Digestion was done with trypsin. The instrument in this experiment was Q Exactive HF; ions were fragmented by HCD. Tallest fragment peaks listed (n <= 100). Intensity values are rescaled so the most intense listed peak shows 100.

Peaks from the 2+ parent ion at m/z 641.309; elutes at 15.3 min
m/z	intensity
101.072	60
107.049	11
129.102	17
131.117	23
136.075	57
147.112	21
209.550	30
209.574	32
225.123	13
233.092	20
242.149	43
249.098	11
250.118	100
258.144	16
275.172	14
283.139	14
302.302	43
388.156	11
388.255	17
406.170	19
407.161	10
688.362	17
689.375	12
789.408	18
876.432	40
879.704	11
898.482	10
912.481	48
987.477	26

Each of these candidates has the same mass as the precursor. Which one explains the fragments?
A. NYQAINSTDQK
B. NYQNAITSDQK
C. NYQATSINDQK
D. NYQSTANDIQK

D
Matched b and y ion counts: 4 for A, 4 for B, 4 for C and 7 for D.

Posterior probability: 99%
Assignments:
101.072 → Q immonium
129.102 → y1-18
136.075 → Y immonium
147.112 → y1
242.149 → int. IQ
250.118 → a2
258.144 → y2-17
275.172 → y2
388.156 → b3-18
388.255 → y3
406.170 → b3
688.362 → y6
789.408 → y7
876.432 → y8
987.477 → y9-17